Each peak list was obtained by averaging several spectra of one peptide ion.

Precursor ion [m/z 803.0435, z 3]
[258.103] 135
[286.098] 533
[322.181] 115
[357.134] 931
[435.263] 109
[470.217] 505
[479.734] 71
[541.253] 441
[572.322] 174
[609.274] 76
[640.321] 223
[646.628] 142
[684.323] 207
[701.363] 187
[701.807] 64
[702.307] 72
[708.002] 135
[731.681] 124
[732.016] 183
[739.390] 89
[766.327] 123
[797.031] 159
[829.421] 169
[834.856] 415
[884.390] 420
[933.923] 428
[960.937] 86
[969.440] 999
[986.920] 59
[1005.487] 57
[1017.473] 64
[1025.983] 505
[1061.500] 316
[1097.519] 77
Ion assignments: 258.103 -> a3 | 286.098 -> b3 | 322.181 -> y2 | 357.134 -> b4 | 435.263 -> y3 | 470.217 -> b5 | 479.734 -> y7^2 | 541.253 -> b6 | 572.322 -> y4 | 640.321 -> b7 | 701.363 -> y5 | 701.807 -> y11^2 | 702.307 -> y11^2 M+1 | 708.002 -> y18^3 | 731.681 -> y19^3 | 732.016 -> y19^3 M+1 | 739.390 -> b8 | 766.327 -> y12^2 | 797.031 -> p-H2O^3 | 829.421 -> y6 | 834.856 -> y13^2 | 884.390 -> y14^2 | 933.923 -> y15^2 | 969.440 -> y16^2 | 986.920 -> b18^2 | 1005.487 -> b10 | 1017.473 -> y17-NH3^2 | 1025.983 -> y17^2 | 1061.500 -> y18^2
Best hit: [Acetyl]-GDAAIAVVHEADEEEQEHIFR
Confidence in the match: 0.99
Molecular formula: C103H155N29O38
Calculated monoisotopic mass: 2406.1088 Da
Matched intensity: 93%
Backbone bonds with an ion: 15 of 20
Order not shown by the fragments: G1-D2, A11-E14, F20-R21

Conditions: The sample is from Zea mays. Note that fragmentation was by CID.